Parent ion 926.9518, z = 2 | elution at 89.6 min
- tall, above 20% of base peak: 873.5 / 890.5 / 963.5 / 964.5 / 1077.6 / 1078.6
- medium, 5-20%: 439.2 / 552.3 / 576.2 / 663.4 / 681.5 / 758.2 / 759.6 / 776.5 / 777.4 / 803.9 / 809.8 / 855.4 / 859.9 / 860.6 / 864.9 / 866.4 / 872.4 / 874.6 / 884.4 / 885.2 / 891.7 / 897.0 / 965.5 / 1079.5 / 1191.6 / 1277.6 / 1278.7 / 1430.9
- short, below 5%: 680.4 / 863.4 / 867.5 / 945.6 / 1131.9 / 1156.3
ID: ALDFESLNPGEQIYEK
Probability: 99%
Next best: none close
Monoisotopic mass: 1851.8891 Da
Share of listed intensity explained: 70%
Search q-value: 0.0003
Stretches of unproven order: A1-E5, S6-L7, G10-E11, Y14-K16
Peak labels:
439.2,y3
552.3,y4
576.2,b5
680.4,y5
758.2,b7-H2O
776.5,b7
866.4,y7
867.5,y7 13C
872.4,b8-H2O
873.5,b8-NH3
874.6,b8-NH3 13C
890.5,b8
945.6,y8-H2O
963.5,y8
964.5,y8 13C
1077.6,y9
1078.6,y9 13C
1277.6,y11

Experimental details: The study covers Triticum aestivum and [Pennisetum] glaucum subsp. monodii. The sample: extract: total protein, SDS-PAGE pre-fractionated, in-gel tryptic digest. The peptides come from proteins digested with trypsin. How were the spectra acquired? On LTQ Orbitrap Elite, using CID. Fragment tolerance: 0.5 m/z.